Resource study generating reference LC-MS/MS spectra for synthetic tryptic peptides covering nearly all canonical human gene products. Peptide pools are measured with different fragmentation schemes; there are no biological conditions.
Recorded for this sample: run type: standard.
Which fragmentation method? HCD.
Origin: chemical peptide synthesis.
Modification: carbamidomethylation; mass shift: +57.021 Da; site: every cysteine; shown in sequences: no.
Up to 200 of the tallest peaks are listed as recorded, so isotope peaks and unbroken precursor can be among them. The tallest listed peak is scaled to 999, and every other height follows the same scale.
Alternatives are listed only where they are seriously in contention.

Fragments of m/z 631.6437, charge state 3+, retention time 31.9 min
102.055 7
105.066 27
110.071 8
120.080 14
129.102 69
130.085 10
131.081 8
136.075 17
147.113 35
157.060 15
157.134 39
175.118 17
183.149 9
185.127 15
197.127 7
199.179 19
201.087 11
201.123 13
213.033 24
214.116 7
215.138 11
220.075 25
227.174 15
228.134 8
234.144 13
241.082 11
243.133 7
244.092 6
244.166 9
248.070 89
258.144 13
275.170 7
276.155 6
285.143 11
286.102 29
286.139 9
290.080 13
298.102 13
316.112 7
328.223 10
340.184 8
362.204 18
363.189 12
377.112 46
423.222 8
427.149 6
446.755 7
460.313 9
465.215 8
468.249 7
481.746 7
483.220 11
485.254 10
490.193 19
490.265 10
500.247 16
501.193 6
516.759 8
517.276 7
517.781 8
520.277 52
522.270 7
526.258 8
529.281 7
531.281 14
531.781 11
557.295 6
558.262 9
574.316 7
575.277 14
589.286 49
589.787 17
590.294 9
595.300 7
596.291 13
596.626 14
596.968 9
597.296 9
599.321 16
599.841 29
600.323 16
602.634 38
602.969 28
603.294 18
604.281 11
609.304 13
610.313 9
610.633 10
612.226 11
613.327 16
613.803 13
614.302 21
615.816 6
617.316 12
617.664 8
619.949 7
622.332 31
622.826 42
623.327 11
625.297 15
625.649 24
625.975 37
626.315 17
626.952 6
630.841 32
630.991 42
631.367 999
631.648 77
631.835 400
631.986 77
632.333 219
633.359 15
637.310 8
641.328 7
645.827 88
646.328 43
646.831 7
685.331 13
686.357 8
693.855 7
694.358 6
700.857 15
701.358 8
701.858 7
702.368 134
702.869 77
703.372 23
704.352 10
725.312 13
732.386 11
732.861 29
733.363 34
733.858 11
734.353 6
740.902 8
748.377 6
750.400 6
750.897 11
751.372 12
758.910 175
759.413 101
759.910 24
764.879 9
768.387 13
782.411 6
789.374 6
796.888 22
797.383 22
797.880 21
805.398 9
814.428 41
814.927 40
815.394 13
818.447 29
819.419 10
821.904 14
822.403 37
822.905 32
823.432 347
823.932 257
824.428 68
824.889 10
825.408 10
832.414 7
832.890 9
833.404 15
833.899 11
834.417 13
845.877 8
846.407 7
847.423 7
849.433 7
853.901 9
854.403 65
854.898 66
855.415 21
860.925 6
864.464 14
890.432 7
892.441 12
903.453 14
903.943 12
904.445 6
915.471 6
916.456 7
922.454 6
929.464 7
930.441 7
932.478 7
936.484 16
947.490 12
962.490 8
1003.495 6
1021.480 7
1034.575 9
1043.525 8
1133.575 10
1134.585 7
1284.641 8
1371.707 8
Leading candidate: SCELLLRECELQSQK [99%]
Modifications: only the fixed ones; Chemical formula: C77H133N23O28S2; Error: -2.1 ppm; Cleavages seen: 11 of 14; Precursor neutral mass: 1891.909 Da; Order taken from the database: R7-C9, E10-L11
Interpreted peaks: 102.055 E immonium | 129.102 y1-18 | 130.085 y1-17 | 147.113 y1 | 199.179 LL-28 internal | 215.138 EL-28 internal | 220.075 a2 | 227.174 LL internal | 243.133 EL internal | 248.070 b2 | 258.144 y2-17 | 275.170 y2 | 290.080 CE internal | 362.204 y3 | 377.112 b3 | 490.193 b4 | 490.265 y4 | 589.286 y9^2 | 589.787 y9^2+i | 590.294 y9^2+2i | 602.634 y14^3 | 602.969 y14^3+i | 625.975 prec-17^3 | 631.648 prec^3 | 631.986 prec^3+i | 637.310 y10-17^2 | 645.827 y10^2 | 646.328 y10^2+i | 646.831 y10^2+2i | 693.855 y11-17^2 | 694.358 y11-17^2+i | 702.368 y11^2 | 702.869 y11^2+i | 703.372 y11^2+2i | 732.386 y6 | 750.400 y12-17^2 | 750.897 y12-17^2+i | 758.910 y12^2 | 759.413 y12^2+i | 759.910 y12^2+2i | 814.428 y13-18^2 | 814.927 y13-18^2+i | 823.432 y13^2 | 823.932 y13^2+i | 824.428 y13^2+2i | 903.453 y14^2